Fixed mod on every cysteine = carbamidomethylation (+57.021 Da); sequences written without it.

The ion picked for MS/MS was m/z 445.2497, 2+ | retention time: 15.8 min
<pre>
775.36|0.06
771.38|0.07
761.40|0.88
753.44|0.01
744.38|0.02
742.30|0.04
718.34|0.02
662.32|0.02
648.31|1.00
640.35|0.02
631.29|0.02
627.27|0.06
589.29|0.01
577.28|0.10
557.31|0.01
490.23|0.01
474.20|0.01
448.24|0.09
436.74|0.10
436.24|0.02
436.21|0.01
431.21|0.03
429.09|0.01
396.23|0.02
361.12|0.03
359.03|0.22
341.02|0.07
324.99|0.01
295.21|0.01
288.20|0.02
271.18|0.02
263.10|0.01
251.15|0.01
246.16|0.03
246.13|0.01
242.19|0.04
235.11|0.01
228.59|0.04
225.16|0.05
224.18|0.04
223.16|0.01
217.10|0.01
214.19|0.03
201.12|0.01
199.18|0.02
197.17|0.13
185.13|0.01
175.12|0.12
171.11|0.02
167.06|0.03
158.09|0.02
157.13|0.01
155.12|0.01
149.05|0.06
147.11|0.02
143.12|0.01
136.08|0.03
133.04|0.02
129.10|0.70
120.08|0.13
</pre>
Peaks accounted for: imm C(cam) 133.04; int. LA-CO 157.13; y1-NH3+ 158.09; y1+ 175.12; int. LA 185.13; a2+ 214.19; b2-H2O+ 224.18; b2-NH3+ 225.16; b2+ 242.19; y2-NH3+ 271.18; y2+ 288.20; b3-H2O+ 295.21; int. AEC 361.12; y3-NH3+ 431.21; prec-H2O++ 436.24; prec-NH3++ 436.74; y3+ 448.24; int. LAEC 474.20; y4+ 577.28; y5-NH3+ 631.29; y5+ 648.31; y6-NH3+ 744.38; y6+ 761.40
Rank 1: KLAECIR
Assignment confidence: very strong
Monoisotopic mass: 888.4851 Da; Error: -0.3 ppm; Share of listed intensity explained: 57%; Bonds covered: 6 of 6; Measured neutral mass: 888.485 Da; Order not shown by the fragments: none

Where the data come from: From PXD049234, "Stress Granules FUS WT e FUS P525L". The sample comes from Homo sapiens. Sample conditions: material: stress granule immunoprecipitate; genotype: FUS wild type; treatment: anti-GFP pull-down (GFP-G3BP1); stress: sodium arsenite 0.5 mM. Digestion enzyme: trypsin. MS/MS on Orbitrap Exploris 480, fragmentation by HCD.